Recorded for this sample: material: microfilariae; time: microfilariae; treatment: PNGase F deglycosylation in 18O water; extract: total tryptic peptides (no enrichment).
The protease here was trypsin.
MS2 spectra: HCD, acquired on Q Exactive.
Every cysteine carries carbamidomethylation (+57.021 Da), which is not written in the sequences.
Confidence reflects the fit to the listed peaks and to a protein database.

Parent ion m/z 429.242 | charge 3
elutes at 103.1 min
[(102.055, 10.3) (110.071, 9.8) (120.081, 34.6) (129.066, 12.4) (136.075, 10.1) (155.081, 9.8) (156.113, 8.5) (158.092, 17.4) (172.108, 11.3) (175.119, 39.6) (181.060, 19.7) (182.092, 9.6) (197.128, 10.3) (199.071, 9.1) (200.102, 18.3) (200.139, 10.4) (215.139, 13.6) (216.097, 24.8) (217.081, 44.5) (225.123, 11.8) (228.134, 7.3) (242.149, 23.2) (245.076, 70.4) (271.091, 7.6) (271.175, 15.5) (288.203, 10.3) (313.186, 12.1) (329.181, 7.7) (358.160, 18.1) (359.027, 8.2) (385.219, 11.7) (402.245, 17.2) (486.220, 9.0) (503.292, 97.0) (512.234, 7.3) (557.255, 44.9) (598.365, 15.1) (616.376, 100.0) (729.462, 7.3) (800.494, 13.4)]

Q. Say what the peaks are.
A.
E immonium 102.055
y1-NH3 158.092
internal-QA-CO 172.108
y1 175.119
internal-LT-H2O 197.128
internal-QA 200.102
internal-NL-CO 200.139
internal-LT 215.139
internal-TN 216.097
a2 217.081
internal-NL 228.134
internal-IQ 242.149
b2 245.076
y2-NH3 271.175
y2 288.203
internal-IQA 313.186
internal-LTN 329.181
b3 358.160
y3-NH3 385.219
y3 402.245
b4 486.220
y4 503.292
b5 557.255
y5-H2O 598.365
y5 616.376
y6 729.462
y7 800.494

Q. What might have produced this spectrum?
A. DEIQAILTNLR
ID confidence: 99%

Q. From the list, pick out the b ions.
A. b2, b3, b4 and b5.

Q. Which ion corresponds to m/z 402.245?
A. The peak at m/z 402.245 is the ion y3, which here means the last 3 residues (NLR), charge 1+.

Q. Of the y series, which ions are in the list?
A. y1, y2, y3, y4, y5, y6 and y7.